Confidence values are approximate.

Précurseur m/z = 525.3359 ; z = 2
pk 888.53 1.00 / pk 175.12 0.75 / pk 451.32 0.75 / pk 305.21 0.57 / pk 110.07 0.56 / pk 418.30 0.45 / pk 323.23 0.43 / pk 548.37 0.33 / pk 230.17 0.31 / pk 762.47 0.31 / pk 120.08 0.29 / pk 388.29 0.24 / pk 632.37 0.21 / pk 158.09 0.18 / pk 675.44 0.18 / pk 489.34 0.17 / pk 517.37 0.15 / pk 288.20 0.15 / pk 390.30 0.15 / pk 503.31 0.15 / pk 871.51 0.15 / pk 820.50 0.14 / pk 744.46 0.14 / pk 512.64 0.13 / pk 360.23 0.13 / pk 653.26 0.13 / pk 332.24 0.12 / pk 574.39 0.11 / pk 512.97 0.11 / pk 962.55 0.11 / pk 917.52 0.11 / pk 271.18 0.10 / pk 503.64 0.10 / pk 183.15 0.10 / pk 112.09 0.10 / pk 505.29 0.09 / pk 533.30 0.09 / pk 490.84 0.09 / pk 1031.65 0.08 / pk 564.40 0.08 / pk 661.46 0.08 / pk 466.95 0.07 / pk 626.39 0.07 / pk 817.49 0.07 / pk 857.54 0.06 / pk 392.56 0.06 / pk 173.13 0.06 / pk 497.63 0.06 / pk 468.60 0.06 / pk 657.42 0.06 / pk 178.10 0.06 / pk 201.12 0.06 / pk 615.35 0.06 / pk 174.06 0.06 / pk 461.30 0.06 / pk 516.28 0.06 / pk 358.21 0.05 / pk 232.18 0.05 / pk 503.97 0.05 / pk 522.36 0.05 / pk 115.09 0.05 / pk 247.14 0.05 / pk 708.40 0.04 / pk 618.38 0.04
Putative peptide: (+304.21)-LVGTSLR
Match probability: 0.99
Other candidates: none in contention
PTMs: a TMTpro tag on the N-terminus
Calculated mass: 1048.6565 Da
Mass error: +0.7 ppm
Matched intensity: 36%
Protein match: SH3 domain-binding protein 1 (Sh3bp1, P55194)
Stretches of unproven order: none
Peak annotations:
175.12: y1
305.21: tag ion
418.30: b1
762.47: b5
632.37: y6
158.09: y1-NH3
675.44: b4
517.37: b2
288.20: y2
390.30: a1
744.46: b5-H2O
574.39: b3
271.18: y2-NH3
112.09: imm(R-NH3)
533.30: y5
857.54: b6-H2O
657.42: b4-H2O
615.35: y6-NH3
516.28: y5-NH3
358.21: y3-NH3

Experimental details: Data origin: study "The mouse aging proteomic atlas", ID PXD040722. The sample was taken from Mus musculus. Experimental condition: strain: C57BL/6J; genotype: wild type; mixed in run: ages 6, 15, 24 and 30 months. Proteolysis was carried out with trypsin. Acquisition instrument: Orbitrap Fusion Lumos.